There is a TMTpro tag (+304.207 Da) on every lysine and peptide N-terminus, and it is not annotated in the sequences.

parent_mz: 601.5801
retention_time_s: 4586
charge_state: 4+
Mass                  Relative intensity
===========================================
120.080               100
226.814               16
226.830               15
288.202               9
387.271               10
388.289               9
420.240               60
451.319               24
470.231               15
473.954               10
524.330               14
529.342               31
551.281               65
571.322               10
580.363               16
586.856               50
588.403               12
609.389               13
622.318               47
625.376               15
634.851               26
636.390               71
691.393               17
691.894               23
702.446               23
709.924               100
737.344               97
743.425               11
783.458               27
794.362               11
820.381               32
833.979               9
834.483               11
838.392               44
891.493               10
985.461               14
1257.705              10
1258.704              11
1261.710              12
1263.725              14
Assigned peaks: 288.20: y2 | 387.27: y3 | 524.33: y4 | 625.38: y5 | 529.34: y6²⁺ | 586.86: y7²⁺ | 636.39: y8²⁺ | 709.92: y9²⁺ | 783.46: y10²⁺ | 833.98: y11²⁺ | 891.49: y12²⁺ | 420.24: b1 | 551.28: b2 | 622.32: b3 | 737.34: b4 | 838.39: b5 | 985.46: b6 | 820.38: b5-H2O | 120.08: imm(F) | 834.48: y11²⁺ isotope
Proposed sequence: DMADTFFVDKTHVLR
Probability correct: 99%
PTMs: only the fixed ones; Chemical formula: C96[13C]14H173N23[15N]4O30S; Precursor error: -0.0 ppm; Bond coverage: 13 of 14; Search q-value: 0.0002; Protein: Phenylalanine--tRNA ligase alpha subunit (pheS, Q6MMJ2); Residues: 155-169; Organism: Bdellovibrio bacteriovorus; Precursor neutral mass: 2402.291 Da

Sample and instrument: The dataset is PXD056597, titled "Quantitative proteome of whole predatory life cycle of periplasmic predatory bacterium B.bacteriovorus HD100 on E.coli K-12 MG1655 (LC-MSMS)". Organism(s): Bdellovibrio bacteriovorus HD100. Recorded for this sample: strain: HD100 and K-12 MG1655; material: cell pellet; genotype: wild type; medium: Ca/HEPES buffer. Enzyme used for proteolysis: trypsin. MS instrument: Orbitrap Fusion Lumos.